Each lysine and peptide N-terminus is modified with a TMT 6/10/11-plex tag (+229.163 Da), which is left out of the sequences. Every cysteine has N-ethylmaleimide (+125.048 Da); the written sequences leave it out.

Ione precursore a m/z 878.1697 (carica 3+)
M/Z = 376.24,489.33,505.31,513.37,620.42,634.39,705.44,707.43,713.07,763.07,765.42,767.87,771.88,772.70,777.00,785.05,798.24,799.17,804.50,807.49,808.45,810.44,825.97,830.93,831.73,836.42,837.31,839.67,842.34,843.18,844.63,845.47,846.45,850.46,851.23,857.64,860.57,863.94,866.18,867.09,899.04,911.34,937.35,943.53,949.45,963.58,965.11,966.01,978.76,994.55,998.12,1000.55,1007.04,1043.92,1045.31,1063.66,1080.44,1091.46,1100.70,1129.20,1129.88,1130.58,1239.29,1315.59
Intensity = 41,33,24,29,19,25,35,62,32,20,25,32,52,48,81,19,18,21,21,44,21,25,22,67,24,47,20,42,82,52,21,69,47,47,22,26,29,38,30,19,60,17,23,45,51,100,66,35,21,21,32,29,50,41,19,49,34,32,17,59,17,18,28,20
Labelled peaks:
376.24,y1
489.33,y2
620.42,y3
707.43,y4
713.07,b9^2
777.00,b10^2
836.42,y5
837.31,y5+i
842.34,b11^2
899.04,b12^2
911.34,y13^2 or b5
949.45,y6
963.58,b13^2
1007.04,b14^2
1080.44,y7
1129.20,b16^2
Top hit: AGKPVICATQMLESMIK (confidence 0.99)
Formula: C108[13C]12H205N24[15N]3O31S3 | Share of listed intensity explained: 34%

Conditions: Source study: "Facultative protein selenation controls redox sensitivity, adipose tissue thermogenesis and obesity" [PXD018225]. The material is from Mus musculus. The sample was digested using trypsin. Spectra were acquired by CID fragmentation; the instrument was LTQ Orbitrap Velos. Fragment masses are of low resolution, good to about 0.5 m/z.